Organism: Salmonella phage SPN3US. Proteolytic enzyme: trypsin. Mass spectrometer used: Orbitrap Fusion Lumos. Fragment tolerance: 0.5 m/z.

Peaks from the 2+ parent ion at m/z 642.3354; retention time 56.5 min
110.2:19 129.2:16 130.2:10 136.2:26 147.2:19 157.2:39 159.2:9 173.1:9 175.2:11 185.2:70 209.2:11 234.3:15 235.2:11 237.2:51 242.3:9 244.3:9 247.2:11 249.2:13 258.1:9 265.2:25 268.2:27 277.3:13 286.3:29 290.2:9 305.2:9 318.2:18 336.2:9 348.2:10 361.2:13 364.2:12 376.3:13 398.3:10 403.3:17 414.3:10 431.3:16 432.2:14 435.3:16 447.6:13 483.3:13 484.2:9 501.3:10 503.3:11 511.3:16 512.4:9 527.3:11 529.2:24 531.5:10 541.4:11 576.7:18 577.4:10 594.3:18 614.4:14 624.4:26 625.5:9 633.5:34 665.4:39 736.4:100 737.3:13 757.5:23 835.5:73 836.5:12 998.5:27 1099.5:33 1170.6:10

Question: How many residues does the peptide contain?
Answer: It contains 12 residues.

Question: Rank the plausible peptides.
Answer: IATYVAAW(+31.99)AASK [90%]

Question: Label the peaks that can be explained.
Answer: 736.4 [y7], 835.5 [y8], 185.2 [b2], 157.2 [a2], 665.4 [y6], 633.5 [prec-H2O²⁺], 1099.5 [y10], 286.3 [b3], 268.2 [b3-H2O], 998.5 [y9], 136.2 [Imm-Y], 147.2 [y1], 594.3 [y5], 129.2 [y1-H2O], 431.3 [b4-H2O], 234.3 [y2], 376.3 [y4], 737.3 [y7 M+1], 836.5 [y8 M+1], 1170.6 [y11], 305.2 [y3], 258.1 [a3]

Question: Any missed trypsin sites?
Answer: None were missed.

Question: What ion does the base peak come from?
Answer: The peak at m/z 736.4 is y7: the last 7 residues (AAWAASK), charge 1+.

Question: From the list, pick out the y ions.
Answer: y1, y2, y3, y4, y5, y6, y7, y8, y9, y10 and y11.

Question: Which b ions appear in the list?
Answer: b2 and b3.